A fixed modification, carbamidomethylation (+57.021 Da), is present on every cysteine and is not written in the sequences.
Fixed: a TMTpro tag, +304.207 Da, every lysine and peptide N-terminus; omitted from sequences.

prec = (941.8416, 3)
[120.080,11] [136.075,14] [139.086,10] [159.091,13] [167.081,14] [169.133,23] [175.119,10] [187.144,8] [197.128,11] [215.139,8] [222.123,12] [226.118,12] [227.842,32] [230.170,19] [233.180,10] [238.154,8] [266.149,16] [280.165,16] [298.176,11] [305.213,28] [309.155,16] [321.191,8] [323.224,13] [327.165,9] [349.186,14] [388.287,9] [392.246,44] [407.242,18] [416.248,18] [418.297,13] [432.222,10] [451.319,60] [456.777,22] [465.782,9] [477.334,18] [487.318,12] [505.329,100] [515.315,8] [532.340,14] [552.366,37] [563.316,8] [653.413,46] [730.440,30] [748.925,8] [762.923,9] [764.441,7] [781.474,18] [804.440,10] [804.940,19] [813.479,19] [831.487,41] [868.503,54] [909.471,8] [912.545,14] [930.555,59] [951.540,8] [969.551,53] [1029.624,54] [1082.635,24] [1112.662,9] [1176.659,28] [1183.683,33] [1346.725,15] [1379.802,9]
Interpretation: SLPQTVVM[+15.9949]TS[+79.9663]PVTLTSQTTK, probability 90%; alternatively SLPQTVVM[+15.9949]T[+79.9663]SPVTLTSQTTK, probability 10%
Molecular formula: C107[13C]14H210N25[15N]4O42PS | Theoretical neutral mass: 2822.4998 Da | Precursor error: +1.1 ppm | Explained intensity: 71% | Bond coverage: 16 of 19 | Source protein: Cyclic AMP-dependent transcription factor ATF-1 (ATF1, P18846) | Location: 189-208 | Taxon: Homo sapiens | Neutral mass: 2822.503 Da
Identified fragments (best match): {"PV-CO internal": 169.133, "TL-CO internal": 187.144, "PV internal": 197.128, "TL internal": 215.139, "PQ internal": 226.118, "PVT-H2O internal": 280.165, "PVT internal": 298.176, "cleaved tag": 305.213, "PQT-H2O internal": 309.155, "PQT internal": 327.165, "b1": 392.246, "y1": 451.319, "a2": 477.334, "b2-H2O": 487.318, "b2": 505.329, "y2": 552.366, "y3": 653.413, "b4": 730.440, "y4-NH3": 764.441, "y4": 781.474, "b5-H2O": 813.479, "b5": 831.487, "y5": 868.503, "b6-H2O": 912.545, "b6": 930.555, "y6-H2O": 951.540, "y6": 969.551, "b7": 1029.624, "y7": 1082.635, "b8-CH4SO": 1112.662, "b8": 1176.659, "y8": 1183.683, "b10-H3PO4": 1346.725, "y10": 1379.802}

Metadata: The sample derives from Homo sapiens. Conditions of this sample: method: TMTpro 18-plex, Orbitrap HCD MS2. The proteins had been digested by trypsin. The data were collected using HCD fragmentation.